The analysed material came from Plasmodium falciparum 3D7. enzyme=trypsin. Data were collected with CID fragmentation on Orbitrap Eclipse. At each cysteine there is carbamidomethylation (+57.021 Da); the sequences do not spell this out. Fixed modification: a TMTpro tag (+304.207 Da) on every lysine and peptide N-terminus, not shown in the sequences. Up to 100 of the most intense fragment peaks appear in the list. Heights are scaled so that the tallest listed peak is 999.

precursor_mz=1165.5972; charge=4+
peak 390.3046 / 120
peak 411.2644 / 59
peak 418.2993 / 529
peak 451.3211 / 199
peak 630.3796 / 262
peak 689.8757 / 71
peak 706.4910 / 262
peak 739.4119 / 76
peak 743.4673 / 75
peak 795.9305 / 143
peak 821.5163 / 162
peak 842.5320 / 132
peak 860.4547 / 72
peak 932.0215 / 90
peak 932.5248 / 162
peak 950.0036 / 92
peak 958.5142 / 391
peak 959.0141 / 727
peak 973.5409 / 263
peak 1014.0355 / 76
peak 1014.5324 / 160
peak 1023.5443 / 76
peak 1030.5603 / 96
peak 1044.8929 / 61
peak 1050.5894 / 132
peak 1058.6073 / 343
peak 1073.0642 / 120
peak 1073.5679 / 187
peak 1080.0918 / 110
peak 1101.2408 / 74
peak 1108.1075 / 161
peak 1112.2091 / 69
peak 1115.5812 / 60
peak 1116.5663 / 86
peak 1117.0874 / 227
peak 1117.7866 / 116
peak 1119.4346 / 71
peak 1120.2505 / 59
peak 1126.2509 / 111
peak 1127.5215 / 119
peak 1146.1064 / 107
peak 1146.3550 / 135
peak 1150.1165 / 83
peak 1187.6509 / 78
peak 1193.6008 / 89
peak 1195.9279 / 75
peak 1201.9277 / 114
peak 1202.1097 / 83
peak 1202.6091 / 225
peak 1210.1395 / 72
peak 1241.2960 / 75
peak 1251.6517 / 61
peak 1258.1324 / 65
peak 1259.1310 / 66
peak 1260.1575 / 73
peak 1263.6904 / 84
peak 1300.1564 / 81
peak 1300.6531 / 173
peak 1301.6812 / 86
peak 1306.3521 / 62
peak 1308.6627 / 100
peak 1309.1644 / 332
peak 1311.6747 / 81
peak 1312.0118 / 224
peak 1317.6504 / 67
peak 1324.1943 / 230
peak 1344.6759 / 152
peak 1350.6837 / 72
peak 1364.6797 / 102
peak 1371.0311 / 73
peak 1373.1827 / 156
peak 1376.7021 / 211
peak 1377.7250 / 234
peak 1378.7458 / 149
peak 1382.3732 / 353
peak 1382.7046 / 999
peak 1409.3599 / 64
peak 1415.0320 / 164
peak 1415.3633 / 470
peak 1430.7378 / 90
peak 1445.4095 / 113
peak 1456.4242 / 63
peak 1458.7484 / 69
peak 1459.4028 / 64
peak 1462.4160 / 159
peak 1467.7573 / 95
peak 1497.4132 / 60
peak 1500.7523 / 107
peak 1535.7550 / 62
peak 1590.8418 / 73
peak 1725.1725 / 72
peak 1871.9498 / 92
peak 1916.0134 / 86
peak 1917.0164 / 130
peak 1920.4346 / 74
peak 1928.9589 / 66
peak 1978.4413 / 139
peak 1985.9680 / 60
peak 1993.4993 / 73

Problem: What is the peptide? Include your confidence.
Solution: IPDLVTDENEKT(ph)NVEETQPVENVNNVNDDVRK, probability 99%

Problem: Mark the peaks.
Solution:
mz,ion
451.3211,y1+
706.4910,y3+
821.5163,y4+
411.2644,y4++
1050.5894,y6+
1263.6904,y8+
1377.7250,y9+
1590.8418,y11+
795.9305,y11++
860.4547,y12++
1916.0134,y14+
958.5142,y14++
1073.0642,y16++
1202.1097,y18++
1251.6517,y19++
418.2993,b1+
630.3796,b3+
743.4673,b4+
842.5320,b5+
1058.6073,b7+
1187.6509,b8+
1301.6812,b9+
1430.7378,b10+
932.0215,b11++
1193.6008,b15++
1258.1324,b16++
1308.6627,b17++
950.0036,y14-NH3++
1014.0355,y15-NH3++
973.5409,b12-H3PO4++
1030.5603,b13-H3PO4++
1080.0918,b14-H3PO4++
1300.1564,b17-NH3++
390.3046,a1+
932.5248,b11++ iso1
959.0141,y14++ iso1
1014.5324,y15-NH3++ iso1
1073.5679,y16++ iso1
1202.6091,y18++ iso1
1300.6531,b17-NH3++ iso1
1917.0164,y14+ iso1